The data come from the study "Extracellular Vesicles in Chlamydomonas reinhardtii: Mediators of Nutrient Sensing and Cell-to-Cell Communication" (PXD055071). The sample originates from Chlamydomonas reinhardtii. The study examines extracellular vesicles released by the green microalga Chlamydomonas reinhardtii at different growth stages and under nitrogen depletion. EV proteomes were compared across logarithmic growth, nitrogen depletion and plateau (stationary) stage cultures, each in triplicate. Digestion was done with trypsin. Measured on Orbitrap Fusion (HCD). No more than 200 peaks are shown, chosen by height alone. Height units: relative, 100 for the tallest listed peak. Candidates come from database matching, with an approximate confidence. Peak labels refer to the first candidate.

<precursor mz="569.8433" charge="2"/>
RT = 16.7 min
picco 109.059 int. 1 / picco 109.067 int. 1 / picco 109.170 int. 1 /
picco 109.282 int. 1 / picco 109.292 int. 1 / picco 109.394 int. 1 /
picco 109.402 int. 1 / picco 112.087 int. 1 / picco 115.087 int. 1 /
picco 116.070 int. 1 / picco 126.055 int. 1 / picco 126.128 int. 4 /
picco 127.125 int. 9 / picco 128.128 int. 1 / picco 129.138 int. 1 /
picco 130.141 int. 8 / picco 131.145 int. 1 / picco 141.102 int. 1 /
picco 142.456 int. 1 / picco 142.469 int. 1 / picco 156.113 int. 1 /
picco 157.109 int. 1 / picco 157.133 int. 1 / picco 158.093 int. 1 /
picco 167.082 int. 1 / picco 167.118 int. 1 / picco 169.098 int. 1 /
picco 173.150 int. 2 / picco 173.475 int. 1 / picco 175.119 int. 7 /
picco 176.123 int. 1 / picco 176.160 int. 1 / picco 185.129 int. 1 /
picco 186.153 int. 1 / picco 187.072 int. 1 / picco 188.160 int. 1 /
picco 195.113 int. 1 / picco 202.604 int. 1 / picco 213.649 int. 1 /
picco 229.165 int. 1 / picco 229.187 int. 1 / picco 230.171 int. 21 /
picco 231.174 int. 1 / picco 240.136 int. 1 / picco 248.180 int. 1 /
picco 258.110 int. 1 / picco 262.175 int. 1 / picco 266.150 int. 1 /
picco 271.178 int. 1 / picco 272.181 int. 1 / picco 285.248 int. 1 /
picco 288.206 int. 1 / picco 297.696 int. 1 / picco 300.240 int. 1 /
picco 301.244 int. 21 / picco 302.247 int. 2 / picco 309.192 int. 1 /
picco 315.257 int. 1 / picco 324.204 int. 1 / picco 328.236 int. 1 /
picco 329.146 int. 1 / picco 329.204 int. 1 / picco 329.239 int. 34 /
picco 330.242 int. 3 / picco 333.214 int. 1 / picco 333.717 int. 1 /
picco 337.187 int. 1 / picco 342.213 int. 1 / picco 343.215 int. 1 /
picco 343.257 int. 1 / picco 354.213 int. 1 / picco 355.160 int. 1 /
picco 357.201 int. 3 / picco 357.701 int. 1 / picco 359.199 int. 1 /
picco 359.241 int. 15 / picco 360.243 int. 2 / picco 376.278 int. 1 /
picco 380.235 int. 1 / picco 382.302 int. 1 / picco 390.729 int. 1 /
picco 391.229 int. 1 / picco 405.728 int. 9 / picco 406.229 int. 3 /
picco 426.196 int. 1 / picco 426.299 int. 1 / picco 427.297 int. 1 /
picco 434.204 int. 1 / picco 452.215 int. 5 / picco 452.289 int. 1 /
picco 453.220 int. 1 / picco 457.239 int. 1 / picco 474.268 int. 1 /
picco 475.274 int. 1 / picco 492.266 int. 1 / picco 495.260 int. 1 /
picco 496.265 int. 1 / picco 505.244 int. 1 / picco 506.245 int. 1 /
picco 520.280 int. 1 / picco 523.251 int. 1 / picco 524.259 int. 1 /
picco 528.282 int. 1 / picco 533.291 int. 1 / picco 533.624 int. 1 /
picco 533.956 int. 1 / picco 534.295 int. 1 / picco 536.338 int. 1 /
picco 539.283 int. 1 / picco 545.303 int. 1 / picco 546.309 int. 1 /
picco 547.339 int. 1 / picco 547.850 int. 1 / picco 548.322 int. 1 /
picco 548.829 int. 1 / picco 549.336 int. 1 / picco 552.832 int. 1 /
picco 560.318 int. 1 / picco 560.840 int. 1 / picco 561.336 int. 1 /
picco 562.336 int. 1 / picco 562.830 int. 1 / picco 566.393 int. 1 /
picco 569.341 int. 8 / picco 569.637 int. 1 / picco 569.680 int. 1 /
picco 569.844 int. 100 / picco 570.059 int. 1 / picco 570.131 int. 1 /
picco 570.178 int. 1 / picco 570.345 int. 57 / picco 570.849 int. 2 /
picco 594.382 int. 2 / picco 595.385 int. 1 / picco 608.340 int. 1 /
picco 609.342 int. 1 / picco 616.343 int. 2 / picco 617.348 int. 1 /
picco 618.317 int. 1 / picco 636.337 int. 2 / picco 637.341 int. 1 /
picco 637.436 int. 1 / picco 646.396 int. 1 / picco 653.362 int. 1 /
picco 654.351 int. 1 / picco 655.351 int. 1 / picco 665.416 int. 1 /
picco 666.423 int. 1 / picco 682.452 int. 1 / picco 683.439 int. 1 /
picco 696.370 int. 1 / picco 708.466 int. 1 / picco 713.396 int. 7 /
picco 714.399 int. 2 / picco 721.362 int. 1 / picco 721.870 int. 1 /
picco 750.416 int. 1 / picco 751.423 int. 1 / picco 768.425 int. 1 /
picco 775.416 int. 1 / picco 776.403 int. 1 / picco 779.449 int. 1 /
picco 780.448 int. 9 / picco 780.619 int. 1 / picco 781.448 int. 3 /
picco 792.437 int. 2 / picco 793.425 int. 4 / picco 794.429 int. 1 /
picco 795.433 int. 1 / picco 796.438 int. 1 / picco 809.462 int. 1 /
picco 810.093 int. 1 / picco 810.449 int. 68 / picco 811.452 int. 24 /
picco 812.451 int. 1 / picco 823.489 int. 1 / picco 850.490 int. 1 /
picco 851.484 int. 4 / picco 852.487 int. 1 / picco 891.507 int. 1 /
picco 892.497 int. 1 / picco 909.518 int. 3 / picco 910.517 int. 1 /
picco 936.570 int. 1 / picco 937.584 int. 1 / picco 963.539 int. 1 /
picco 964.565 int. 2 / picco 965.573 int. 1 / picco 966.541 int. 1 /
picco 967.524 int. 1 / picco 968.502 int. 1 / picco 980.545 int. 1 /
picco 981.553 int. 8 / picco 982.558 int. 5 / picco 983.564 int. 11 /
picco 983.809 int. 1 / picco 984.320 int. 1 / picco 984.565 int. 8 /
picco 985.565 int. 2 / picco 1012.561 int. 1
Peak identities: 175.119 -> y(1) | 288.206 -> y(2) | 359.241 -> y(3) | 474.268 -> y(4) | 545.303 -> y(5) | 616.343 -> y(6) | 713.396 -> y(7) | 357.201 -> y(7)^2 | 810.449 -> y(8) | 405.728 -> y(8)^2 | 329.239 -> b(1) | 594.382 -> b(4) | 665.416 -> b(5) | 780.448 -> b(6) | 851.484 -> b(7) | 964.565 -> b(8) | 157.109 -> y(1)-H2O | 158.093 -> y(1)-NH3 | 271.178 -> y(2)-NH3 | 342.213 -> y(3)-NH3 | 457.239 -> y(4)-NH3 | 528.282 -> y(5)-NH3 | 696.370 -> y(7)-NH3 | 792.437 -> y(8)-H2O | 793.425 -> y(8)-NH3 | 301.244 -> a(1) | 823.489 -> a(7) | 936.570 -> a(8) | 560.840 -> precursor-H2O^2 | 569.844 -> precursor^2 | 141.102 -> internal PA-CO | 157.133 -> internal AL-CO | 167.118 -> internal PP-CO | 169.098 -> internal PA | 185.129 -> internal AL | 187.072 -> internal AD | 195.113 -> internal PP | 240.136 -> internal PAA | 258.110 -> internal AAD | 266.150 -> internal PPA | 329.146 -> internal AADA | 337.187 -> internal PPAA | 355.160 -> internal PAAD | 426.196 -> internal PAADA | 452.215 -> internal PPAAD | 523.251 -> internal PPAADA | 539.283 -> internal PAADAL | 112.087 -> R-NH3 immonium | 230.171 -> tag ion | 126.128 -> reporter ion | 127.125 -> reporter ion | 128.128 -> reporter ion | 129.138 -> reporter ion | 130.141 -> reporter ion | 131.145 -> reporter ion | 176.123 -> y(1) isotope | 231.174 -> tag ion isotope | 272.181 -> y(2)-NH3 isotope | 302.247 -> a(1) isotope | 330.242 -> b(1) isotope | 343.215 -> y(3)-NH3 isotope | 357.701 -> y(7)^2 isotope | 360.243 -> y(3) isotope | 406.229 -> y(8)^2 isotope | 453.220 -> internal PPAAD isotope | 475.274 -> y(4) isotope | 546.309 -> y(5) isotope | 595.385 -> b(4) isotope | 617.348 -> y(6) isotope | 666.423 -> b(5) isotope | 714.399 -> y(7) isotope | 781.448 -> b(6) isotope | 794.429 -> y(8)-NH3 isotope | 795.433 -> y(8)-NH3 2nd isotope | 811.452 -> y(8) isotope | 812.451 -> y(8) 2nd isotope | 852.487 -> b(7) isotope | 965.573 -> b(8) isotope
Rank 1: (+229.16)-VPPAADALR
Estimated confidence: secure, 99%
Competing matches: none
Molecular formula: C48[13C]4H88N13[15N]O14
Precursor error: +1.0 ppm
Matched intensity: 73%
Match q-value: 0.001
Residues the ladder does not order: none